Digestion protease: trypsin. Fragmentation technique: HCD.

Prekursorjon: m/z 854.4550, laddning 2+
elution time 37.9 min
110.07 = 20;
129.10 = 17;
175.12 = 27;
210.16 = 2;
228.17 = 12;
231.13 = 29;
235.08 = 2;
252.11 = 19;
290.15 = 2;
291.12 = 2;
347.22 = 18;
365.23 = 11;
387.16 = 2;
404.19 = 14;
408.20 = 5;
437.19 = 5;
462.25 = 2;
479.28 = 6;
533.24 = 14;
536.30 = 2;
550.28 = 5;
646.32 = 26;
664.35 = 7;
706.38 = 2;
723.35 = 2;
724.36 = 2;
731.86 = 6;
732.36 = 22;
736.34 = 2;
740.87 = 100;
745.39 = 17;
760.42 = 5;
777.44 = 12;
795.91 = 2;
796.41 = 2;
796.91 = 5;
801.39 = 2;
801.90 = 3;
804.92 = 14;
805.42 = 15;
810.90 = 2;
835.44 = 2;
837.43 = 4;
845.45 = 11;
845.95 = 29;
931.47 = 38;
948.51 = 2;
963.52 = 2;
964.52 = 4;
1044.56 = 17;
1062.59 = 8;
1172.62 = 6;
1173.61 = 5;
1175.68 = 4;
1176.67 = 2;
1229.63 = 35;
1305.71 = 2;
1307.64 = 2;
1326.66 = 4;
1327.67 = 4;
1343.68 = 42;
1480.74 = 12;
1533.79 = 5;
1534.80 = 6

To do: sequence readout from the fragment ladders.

Precursor m/z 854.4550 at 2+ works out to 1706.895 Da neutral mass.

y-ion series, C-terminus onward, starting at 19.018 (water plus a proton):
y1 175.12: +156.10 = R
y2 290.15: +115.03 = D
y3 404.19: +114.04 = N
y4 533.24: +129.05 = E
y5 646.32: +113.08 = L/I
y6 745.39: +99.07 = V
y7 931.47: +186.08 = W
y8 1044.56: +113.09 = L/I
y9 1172.62: +128.06 = Q
y10 1229.63: +57.01 = G
y11 1343.68: +114.05 = N
y12 1480.74: +137.06 = H
Step from the last y ion to MH+: 227.16 = a gap, perhaps K + V

b ions, from the N-terminus, starting at a proton (1.007):
b2 228.17: +227.16 = a gap, perhaps K + V
b3 365.23: +137.06 = H
b4 479.28: +114.05 = N
b5 536.30: +57.02 = G
b6 664.35: +128.05 = Q
b7 777.44: +113.09 = L/I
b8 963.52: +186.08 = W
b9 1062.59: +99.07 = V
b10 1175.68: +113.09 = L/I
b(n) 1533.79: +358.11 = a gap of unknown composition
Between the last b ion and the whole peptide (MH+ - H2O): 156.10 = R

The steps fix [227.16]HNGQLWVLENDR, where a mass stands for residues that they leave open. Any L could be I.

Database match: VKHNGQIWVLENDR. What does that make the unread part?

227.16 Da is VK, whose residues add up to 227.163.
Calculated mass 1706.885 Da; observed 1706.895 Da.

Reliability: secure, 99%
Assignments:
  175.12 y1
  290.15 y2
  404.19 y3
  533.24 y4
  646.32 y5
  745.39 y6
  931.47 y7
  1044.56 y8
  1172.62 y9
  1229.63 y10
  1343.68 y11
  1480.74 y12
  740.87 y12++
  804.92 y13++
  228.17 b2
  365.23 b3
  479.28 b4
  536.30 b5
  664.35 b6
  777.44 b7
  963.52 b8
  1062.59 b9
  1175.68 b10
  1533.79 b13
  387.16 y3-NH3
  1326.66 y11-NH3
  731.86 y12-H2O++
  732.36 y12-NH3++
  795.91 y13-H2O++
  796.41 y13-NH3++
  210.16 b2-H2O
  347.22 b3-H2O
  462.25 b4-NH3
  760.42 b7-NH3
  845.45 p-H2O++
  845.95 p-NH3++
  252.11 internal HN
  437.19 internal HNGQ
  110.07 H immonium
  805.42 y13++ 13C
  1327.67 y11-NH3 13C
  1534.80 b13 13C